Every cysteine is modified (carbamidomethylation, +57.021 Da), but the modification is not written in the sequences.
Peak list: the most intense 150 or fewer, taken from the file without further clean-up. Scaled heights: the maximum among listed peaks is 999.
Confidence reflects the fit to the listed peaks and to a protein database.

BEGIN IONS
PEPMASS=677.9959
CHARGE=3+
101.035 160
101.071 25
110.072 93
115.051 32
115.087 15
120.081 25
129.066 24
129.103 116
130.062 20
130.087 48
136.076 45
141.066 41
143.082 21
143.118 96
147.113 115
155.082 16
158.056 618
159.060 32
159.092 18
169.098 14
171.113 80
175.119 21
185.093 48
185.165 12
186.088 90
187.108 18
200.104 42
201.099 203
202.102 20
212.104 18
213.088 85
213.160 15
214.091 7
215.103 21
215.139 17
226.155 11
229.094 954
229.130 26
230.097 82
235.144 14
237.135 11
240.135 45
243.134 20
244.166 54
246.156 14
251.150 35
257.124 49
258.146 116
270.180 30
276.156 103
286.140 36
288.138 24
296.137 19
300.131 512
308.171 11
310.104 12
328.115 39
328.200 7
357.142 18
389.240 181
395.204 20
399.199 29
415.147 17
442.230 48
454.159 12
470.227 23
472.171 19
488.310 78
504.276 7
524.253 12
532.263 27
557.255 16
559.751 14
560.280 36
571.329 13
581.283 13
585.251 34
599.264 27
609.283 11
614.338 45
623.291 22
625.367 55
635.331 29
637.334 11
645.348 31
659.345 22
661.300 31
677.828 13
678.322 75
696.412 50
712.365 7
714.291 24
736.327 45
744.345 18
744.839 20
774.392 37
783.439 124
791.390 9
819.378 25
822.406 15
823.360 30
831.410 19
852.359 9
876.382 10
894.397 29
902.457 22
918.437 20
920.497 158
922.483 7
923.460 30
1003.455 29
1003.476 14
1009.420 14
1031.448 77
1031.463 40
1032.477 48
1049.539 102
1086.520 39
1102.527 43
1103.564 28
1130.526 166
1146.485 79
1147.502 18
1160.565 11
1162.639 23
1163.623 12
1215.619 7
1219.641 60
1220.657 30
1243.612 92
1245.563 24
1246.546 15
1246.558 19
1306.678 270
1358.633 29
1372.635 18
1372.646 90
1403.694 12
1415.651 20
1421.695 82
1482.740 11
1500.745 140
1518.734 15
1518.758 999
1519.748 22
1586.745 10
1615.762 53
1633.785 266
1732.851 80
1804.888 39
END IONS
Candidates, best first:
#1 [Carbamyl]-GGAAVDPDSGLEHSAHVLEK (90%)
Modified residues: carbamylation on the N-terminus
Elemental formula: C85H134N26O32
Bonds covered: 18 of 19
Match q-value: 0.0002
From protein: Poly [ADP-ribose] polymerase 1 (PARP1, P09874)
Measured neutral mass: 2030.966 Da
Annotated peaks: 101.035 -> b1 | 101.071 -> int(GA-CO) | 110.072 -> imm H | 115.087 -> int(AA-CO) | 129.066 -> int(GA) | 129.103 -> y1-H2O | 130.062 -> a2 | 130.087 -> y1-NH3 | 143.082 -> int(AA) | 143.118 -> int(AV-CO) | 147.113 -> y1 | 158.056 -> b2 | 159.060 -> b2 isotope | 171.113 -> int(AV) | 185.093 -> int(DP-CO) | 185.165 -> int(VL-CO) | 187.108 -> int(VD-CO) | 200.104 -> int(GAA) | 201.099 -> a3 | 202.102 -> a3 isotope | 213.088 -> int(DP) | 213.160 -> int(VL) | 214.091 -> int(DP) isotope | 215.103 -> int(VD) | 215.139 -> int(LE-CO) | 229.094 -> b3 | 230.097 -> b3 isotope | 237.135 -> int(HV) | 243.134 -> int(LE) | 258.146 -> y2-H2O | 276.156 -> y2 | 286.140 -> int(AVD) | 296.137 -> int(HSA) | 300.131 -> b4 | 308.171 -> int(AHV) | 328.115 -> int(DPD) | 357.142 -> int(PDSG) | 389.240 -> y3 | 395.204 -> int(SAHV) | 399.199 -> b5 | 415.147 -> int(DPDS) | 470.227 -> int(PDSGL) | 488.310 -> y4 | 599.264 -> int(PDSGLE) | 625.367 -> y5 | 696.412 -> y6 | 783.439 -> y7 | 902.457 -> y17^2 | 920.497 -> y8 | 1049.539 -> y9 | 1219.641 -> y11 | 1306.678 -> y12 | 1403.694 -> y13-H2O | 1421.695 -> y13 | 1500.745 -> y14-H2O | 1518.758 -> y14 | 1615.762 -> y15-H2O | 1633.785 -> y15 | 1732.851 -> y16

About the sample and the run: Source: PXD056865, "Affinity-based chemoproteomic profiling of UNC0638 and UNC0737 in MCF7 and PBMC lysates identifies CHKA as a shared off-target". The material is from Homo sapiens. Sample details: strain: MCF7; material: whole cell lysate; extract: affinity pull-down on immobilised UNC0965 (biotinylated UNC0638). The peptides come from proteins digested with trypsin. For these measurements the instrument was Q Exactive. Fragment m/z values are singly charged equivalents where a charge could be assigned, and as recorded otherwise.